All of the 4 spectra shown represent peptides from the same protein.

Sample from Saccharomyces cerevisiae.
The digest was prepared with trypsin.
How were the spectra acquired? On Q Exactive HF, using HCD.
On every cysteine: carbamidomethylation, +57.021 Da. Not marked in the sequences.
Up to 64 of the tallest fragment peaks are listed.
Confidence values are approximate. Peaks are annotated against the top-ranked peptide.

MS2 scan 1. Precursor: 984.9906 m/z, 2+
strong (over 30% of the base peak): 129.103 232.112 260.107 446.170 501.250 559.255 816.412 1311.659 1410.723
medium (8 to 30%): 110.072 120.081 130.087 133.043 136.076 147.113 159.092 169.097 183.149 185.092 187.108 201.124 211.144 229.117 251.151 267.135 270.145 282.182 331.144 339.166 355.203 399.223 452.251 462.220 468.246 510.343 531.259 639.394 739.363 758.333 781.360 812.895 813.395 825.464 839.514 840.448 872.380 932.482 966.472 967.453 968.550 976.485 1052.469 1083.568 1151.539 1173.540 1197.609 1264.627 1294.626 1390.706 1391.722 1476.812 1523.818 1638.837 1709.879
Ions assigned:
147.113	y1
510.343	y4
968.550	y8
1083.568	y9
1197.609	y10
1311.659	y11
1410.723	y12
1523.818	y13
1638.837	y14
1709.879	y15
260.107	b2
331.144	b3
446.170	b4
559.255	b5
129.103	y1-H2O
130.087	y1-NH3
1294.626	y11-NH3
133.043	a1
232.112	a2
531.259	a5
976.485	p-NH3^2+
201.124	int(SI)
229.117	int(DI)
251.151	int(HL)
399.223	int(VADI)
110.072	Imm-H
Best candidate: CVADIVNNDESIEHLLK
Match confidence: firm
Runners-up: none

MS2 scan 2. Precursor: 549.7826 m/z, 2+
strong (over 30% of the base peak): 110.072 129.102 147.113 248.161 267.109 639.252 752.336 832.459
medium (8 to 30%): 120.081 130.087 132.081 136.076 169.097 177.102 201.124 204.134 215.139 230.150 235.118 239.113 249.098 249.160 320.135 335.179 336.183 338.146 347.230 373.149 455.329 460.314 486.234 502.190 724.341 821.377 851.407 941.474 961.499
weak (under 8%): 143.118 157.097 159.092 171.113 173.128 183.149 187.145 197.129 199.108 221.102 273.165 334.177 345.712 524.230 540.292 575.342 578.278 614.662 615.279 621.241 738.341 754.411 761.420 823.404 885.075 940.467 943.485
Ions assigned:
147.113	y1
248.161	y2
347.230	y3
460.314	y4
575.342	y5
761.420	y6
832.459	y7
961.499	y8
267.109	b2
338.146	b3
524.230	b4
639.252	b5
752.336	b6
851.407	b7
129.102	y1-H2O
130.087	y1-NH3
230.150	y2-H2O
943.485	y8-H2O
249.098	b2-H2O
621.241	b5-H2O
239.113	a2
724.341	a6
173.128	int(VT-CO)
201.124	int(VT)
373.149	int(AWD)
486.234	int(AWDI)
502.190	int(EAWD)
110.072	Imm-H
159.092	Imm-W
Best candidate: HEAWDIVTK
Match confidence: firm
Runners-up: none

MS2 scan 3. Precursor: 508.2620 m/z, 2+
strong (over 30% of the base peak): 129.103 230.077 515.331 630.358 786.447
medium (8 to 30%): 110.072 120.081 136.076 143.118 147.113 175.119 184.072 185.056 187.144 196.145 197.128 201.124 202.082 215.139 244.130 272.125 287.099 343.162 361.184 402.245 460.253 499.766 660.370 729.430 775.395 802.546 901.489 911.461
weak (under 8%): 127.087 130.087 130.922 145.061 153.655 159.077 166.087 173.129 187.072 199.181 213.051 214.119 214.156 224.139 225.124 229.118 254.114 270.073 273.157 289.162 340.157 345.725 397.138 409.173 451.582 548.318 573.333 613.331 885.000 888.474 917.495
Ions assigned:
175.119	y1
289.162	y2
402.245	y3
515.331	y4
630.358	y5
729.430	y6
786.447	y7
230.077	b2
287.099	b3
613.331	y5-NH3
213.051	b2-NH3
270.073	b3-NH3
202.082	a2
201.124	int(DI-CO)
229.118	int(DI)
272.125	int(DGV)
Best candidate: NDGVDIINR
Match confidence: firm
Runners-up: none

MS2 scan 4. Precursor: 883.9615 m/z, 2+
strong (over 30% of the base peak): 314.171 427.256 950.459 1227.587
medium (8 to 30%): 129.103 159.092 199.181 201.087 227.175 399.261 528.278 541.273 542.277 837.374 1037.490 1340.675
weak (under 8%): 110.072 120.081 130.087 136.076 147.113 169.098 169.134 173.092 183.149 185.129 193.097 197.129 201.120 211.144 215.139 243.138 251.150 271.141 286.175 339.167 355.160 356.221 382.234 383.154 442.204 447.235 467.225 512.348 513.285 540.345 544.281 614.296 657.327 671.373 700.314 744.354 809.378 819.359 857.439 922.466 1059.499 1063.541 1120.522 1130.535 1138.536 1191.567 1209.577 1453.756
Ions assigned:
528.278	y5
657.327	y6
744.354	y7
857.439	y8
1059.499	y10
1130.535	y11
1227.587	y12
614.296	y12^2+
1340.675	y13
1453.756	y14
201.087	b2
314.171	b3
427.256	b4
540.345	b5
1209.577	y12-H2O
173.092	a2
286.175	a3
399.261	a4
512.348	a5
169.098	int(PA)
183.149	int(IP-CO)
199.181	int(II-CO)
211.144	int(IP)
227.175	int(II)
251.150	int(HI)
356.221	int(EII)
467.225	int(LSEH)
110.072	Imm-H
Best candidate: AEIIIPASDLSEHISTA
Match confidence: firm
Runners-up: none

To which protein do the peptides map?
Glycogen phosphorylase (GPH1, P06738).

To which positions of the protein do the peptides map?
HEAWDIVTK (413-421), NDGVDIINR (609-617), CVADIVNNDESIEHLLK (696-712), AEIIIPASDLSEHISTA (724-740).

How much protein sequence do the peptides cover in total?
6% of the sequence (52 out of 902 residues).